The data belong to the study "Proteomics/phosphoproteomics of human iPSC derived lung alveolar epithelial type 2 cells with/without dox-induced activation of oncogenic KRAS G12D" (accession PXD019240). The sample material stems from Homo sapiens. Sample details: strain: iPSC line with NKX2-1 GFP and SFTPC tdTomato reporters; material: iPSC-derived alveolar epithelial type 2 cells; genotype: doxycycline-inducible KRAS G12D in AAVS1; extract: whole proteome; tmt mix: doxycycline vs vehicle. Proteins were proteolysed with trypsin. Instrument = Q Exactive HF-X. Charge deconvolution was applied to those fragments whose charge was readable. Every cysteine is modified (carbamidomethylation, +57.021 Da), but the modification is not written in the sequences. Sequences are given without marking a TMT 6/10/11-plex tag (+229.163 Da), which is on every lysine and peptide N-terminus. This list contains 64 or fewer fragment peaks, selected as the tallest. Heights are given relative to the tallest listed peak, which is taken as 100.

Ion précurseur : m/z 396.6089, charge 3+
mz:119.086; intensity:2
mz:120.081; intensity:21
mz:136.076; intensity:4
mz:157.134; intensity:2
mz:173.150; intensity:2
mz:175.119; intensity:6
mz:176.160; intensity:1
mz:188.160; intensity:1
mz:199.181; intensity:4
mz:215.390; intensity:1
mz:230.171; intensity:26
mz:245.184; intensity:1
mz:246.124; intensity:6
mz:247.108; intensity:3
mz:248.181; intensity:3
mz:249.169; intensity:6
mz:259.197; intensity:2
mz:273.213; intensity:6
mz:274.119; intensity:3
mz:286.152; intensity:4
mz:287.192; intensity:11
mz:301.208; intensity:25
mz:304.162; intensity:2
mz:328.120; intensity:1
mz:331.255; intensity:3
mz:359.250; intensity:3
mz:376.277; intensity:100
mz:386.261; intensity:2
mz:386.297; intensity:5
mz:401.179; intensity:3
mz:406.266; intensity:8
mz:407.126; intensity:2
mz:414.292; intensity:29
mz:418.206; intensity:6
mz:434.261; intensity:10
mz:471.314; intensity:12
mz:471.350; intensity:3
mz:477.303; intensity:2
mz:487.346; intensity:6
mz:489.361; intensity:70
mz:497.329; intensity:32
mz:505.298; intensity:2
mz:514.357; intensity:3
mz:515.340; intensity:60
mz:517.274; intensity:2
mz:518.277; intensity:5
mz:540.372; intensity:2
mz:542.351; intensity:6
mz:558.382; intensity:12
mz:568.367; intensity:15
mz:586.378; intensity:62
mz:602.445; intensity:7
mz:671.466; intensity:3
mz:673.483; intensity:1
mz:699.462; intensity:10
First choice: ALTALLK - 50%; else ALTAILK - 50%
The sequence fits with Ile and with Leu.
Precursor neutral mass: 1186.805 Da
Ions assigned under the best match: tag ion at 230.171, y2²⁺ at 245.184, a1 at 273.213, b1 at 301.208, y1-NH3 at 359.250, y1 at 376.277, a2 at 386.297, b2 at 414.292, y2-H2O at 471.350, a3 at 487.346, y2 at 489.361, b3-H2O at 497.329, b3 at 515.340, a4 at 558.382, b4-H2O at 568.367, b4 at 586.378, y3 at 602.445, a5 at 671.466, y4 at 673.483, b5 at 699.462